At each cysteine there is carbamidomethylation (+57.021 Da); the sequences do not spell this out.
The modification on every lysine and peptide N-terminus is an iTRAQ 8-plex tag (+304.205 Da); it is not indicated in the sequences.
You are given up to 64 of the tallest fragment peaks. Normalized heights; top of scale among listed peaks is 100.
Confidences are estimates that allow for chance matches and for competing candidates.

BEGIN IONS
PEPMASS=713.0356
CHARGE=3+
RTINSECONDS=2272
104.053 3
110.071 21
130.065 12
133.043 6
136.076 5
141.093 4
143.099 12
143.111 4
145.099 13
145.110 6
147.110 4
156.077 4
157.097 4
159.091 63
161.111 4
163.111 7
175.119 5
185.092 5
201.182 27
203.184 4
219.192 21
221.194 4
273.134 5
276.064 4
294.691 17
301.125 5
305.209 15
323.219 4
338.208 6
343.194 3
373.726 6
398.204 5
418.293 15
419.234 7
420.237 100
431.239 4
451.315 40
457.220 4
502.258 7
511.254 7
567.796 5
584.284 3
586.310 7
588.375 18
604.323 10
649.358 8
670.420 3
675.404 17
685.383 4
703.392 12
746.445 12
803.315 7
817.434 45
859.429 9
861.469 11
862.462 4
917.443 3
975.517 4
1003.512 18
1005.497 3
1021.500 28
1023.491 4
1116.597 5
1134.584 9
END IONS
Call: DPSVNWICDASHK
Match probability: 99%
Molecular formula: C79[13C]14H145N25[15N]2O28S
Theoretical neutral mass: 2136.0883 Da
Precursor mass error: -1.6 ppm
Backbone bonds with an ion: 11 of 12
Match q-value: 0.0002
From protein: Ribosomal protein L15 (C7M84_003377, A0A423TN92)
Taxon: Penaeus vannamei
Peak identities: 110.07 -> imm(H); 133.04 -> imm(C(cam)); 157.10 -> internal-PS-CO; 159.09 -> imm(W); 185.09 -> internal-PS; 276.06 -> internal-CD; 294.69 -> y2(2+); 305.21 -> whole tag; 338.21 -> y3(2+); 373.73 -> y4(2+); 398.20 -> internal-PSVN; 420.24 -> b1; 431.24 -> y5(2+); 451.32 -> y1; 511.25 -> y6(2+); 567.80 -> y7(2+); 584.28 -> internal-PSVNW; 586.31 -> b3-H2O; 588.38 -> y2; 604.32 -> b3; 675.40 -> y3; 685.38 -> b4-H2O; 703.39 -> b4; 746.45 -> y4; 817.43 -> b5; 859.43 -> y12(2+); 861.47 -> y5; 975.52 -> a6; 1003.51 -> b6; 1021.50 -> y6; 1116.60 -> b7; 1134.58 -> y7

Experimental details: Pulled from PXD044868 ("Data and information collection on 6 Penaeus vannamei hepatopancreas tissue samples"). Species sampled: Penaeus vannamei. Sample details: material: hepatopancreas; treatment: white spot syndrome virus infection; time: 12 h post infection. Digestion of the proteins employed trypsin. Which instrument? Q Exactive HF.